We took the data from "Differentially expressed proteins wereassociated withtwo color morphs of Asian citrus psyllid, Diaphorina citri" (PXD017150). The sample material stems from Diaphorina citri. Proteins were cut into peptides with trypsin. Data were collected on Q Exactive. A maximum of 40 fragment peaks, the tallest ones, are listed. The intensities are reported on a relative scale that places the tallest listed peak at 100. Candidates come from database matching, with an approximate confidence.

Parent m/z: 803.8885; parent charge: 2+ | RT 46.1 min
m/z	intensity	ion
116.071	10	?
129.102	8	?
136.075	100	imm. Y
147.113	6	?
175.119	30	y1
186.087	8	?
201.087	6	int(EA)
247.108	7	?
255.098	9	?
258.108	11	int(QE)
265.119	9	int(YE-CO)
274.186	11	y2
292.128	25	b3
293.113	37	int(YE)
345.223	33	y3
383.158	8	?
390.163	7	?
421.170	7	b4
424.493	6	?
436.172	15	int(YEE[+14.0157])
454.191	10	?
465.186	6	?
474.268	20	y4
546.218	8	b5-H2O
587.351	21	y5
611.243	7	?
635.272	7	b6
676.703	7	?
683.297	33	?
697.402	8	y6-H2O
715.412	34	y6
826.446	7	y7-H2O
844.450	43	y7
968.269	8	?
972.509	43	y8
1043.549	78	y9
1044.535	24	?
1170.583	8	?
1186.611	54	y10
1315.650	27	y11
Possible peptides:
1. GAYEE[+14.0157]AQEQLEAVR [90%]
Mods: methylation on E5 | Elemental formula: C68H107N19O26 | Theoretical neutral mass: 1605.7635 Da | Precursor error: -0.6 ppm | Backbone bonds with an ion: 11 of 13 | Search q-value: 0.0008 | Measured neutral mass: 1605.762 Da | Residues whose order the peaks leave open: G1-Y3